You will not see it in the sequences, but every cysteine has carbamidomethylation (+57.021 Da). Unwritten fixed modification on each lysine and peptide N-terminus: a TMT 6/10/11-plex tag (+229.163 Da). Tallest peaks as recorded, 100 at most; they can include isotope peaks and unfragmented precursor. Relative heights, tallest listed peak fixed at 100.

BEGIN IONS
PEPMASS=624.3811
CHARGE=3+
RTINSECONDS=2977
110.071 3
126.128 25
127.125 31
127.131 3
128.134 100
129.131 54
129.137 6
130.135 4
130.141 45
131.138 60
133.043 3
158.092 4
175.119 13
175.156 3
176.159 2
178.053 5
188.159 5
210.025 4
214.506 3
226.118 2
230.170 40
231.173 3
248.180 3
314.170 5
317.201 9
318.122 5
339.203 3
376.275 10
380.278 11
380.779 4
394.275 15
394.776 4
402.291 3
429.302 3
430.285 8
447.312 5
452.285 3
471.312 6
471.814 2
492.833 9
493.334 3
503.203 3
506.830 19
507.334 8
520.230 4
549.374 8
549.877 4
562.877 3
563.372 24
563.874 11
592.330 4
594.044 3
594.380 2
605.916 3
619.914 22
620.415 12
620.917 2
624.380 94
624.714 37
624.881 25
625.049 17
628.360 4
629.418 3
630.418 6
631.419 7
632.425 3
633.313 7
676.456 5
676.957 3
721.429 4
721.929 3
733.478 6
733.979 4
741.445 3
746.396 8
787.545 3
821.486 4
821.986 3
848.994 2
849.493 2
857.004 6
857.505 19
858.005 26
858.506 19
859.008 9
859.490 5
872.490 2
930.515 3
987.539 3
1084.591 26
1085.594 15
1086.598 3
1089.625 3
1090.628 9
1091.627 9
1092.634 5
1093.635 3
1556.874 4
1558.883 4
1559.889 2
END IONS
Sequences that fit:
1. SLKPGAILINACR (prob. 99%)
Theoretical neutral mass: 1870.1228 Da
Mass error: -0.7 ppm
Bonds covered: 11 of 12
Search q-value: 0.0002
Neutral mass: 1870.121 Da
Labelled peaks: 126.13 reporter, 127.13 reporter, 127.13 reporter, 128.13 reporter, 129.13 reporter, 129.14 reporter, 130.14 reporter, 130.14 reporter, 131.14 reporter, 133.04 C(cam) immonium, 158.09 y1-NH3, 175.12 y1, 226.12 internal PGA, 230.17 tag ion, 231.17 tag ion isotope, 317.20 b1, 318.12 y2-NH3, 339.20 internal PGAI, 394.28 b3 2+, 394.78 b3 2+ isotope, 402.29 a2, 430.29 b2, 452.29 internal PGAIL, 471.31 b5 2+, 471.81 b5 2+ isotope, 503.20 y4-NH3, 506.83 b6 2+, 507.33 b6 2+ isotope, 520.23 y4, 563.37 b7 2+, 563.87 b7 2+ isotope, 619.91 b8 2+, 620.42 b8 2+ isotope, 620.92 b8 2+ 2nd isotope, 624.38 parent 3+, 624.71 parent 3+ isotope, 625.05 parent 3+ 2nd isotope, 633.31 y5, 676.46 b9 2+, 676.96 b9 2+ isotope, 721.43 y11 2+, 721.93 y11 2+ isotope, 733.48 b10 2+, 733.98 b10 2+ isotope, 746.40 y6, 787.55 b3, 930.52 y8, 987.54 y9, 1084.59 y10, 1085.59 y10 isotope, 1086.60 y10 2nd isotope

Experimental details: Protease: trypsin.